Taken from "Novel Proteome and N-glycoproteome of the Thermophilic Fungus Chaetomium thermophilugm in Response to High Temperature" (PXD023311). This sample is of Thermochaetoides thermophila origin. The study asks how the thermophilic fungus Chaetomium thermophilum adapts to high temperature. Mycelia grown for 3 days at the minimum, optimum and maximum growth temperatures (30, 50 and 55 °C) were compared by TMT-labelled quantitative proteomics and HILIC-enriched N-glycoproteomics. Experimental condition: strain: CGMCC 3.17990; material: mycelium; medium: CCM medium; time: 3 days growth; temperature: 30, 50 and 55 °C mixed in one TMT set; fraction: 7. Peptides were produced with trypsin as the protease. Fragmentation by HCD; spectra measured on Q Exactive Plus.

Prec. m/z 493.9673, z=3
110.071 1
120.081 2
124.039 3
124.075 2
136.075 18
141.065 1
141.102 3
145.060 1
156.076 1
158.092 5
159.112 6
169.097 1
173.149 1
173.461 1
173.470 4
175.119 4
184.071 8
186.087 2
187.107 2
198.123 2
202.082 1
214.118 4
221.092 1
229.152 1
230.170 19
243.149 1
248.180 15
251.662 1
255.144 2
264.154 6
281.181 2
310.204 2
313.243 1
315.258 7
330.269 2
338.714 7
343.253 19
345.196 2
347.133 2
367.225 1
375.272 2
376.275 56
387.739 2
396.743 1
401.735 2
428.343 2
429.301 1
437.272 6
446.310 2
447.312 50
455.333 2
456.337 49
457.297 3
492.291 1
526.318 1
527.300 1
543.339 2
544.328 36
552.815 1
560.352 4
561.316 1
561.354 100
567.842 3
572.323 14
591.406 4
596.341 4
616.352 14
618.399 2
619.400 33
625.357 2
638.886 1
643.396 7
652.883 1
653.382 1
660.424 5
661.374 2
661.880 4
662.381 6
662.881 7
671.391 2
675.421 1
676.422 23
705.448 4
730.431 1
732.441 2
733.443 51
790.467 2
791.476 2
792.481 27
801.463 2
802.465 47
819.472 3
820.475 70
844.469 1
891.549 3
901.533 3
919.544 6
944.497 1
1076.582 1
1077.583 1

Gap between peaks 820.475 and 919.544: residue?
Gap: 99.069 | Match: valine (V) | Residue mass: 99.068

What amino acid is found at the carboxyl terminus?
The residue is lysine (K).

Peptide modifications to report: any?
Yes, modified as follows: a TMT 6/10/11-plex tag on the N-terminus and a TMT 6/10/11-plex tag on K10.

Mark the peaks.
376.275 (y1 +K(+229.16)), 447.312 (y2 +A), 561.354 (y3 +N), 281.181 (y3²⁺), 660.424 (y4 +V), 343.253 (b1 +(+229.16)-I), 456.337 (b2 +L), 619.400 (b3 +Y), 676.422 (b4 +G), 733.443 (b5 +G), 820.475 (b6 +S), 919.544 (b7 +V), 429.301 (y2-H2O), 544.328 (y3-NH3), 643.396 (y4-NH3), 730.431 (y5-NH3), 844.469 (y7-NH3), 802.465 (b6-H2O), 901.533 (b7-H2O), 315.258 (a1), 428.343 (a2), 591.406 (a3), 705.448 (a5), 792.481 (a6), 891.549 (a7), 145.060 (GS internal), 158.092 (NA-CO internal), 159.112 (SV-CO internal), 169.097 (SV-H2O internal), 184.071 (GGS-H2O internal), 186.087 (NA internal), 187.107 (SV internal), 202.082 (GGS internal), 214.118 (VN internal), 221.092 (YG internal), 136.075 (immonium Y), 230.170 (whole tag)

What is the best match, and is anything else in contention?
(+229.16)-ILYGGSVNAK(+229.16)
Probability correct: 99%

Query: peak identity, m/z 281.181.
The peak at m/z 281.181 belongs to y3²⁺, i.e. the last 3 residues (NAK), charge 2+.

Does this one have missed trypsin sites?
Missed sites: 0.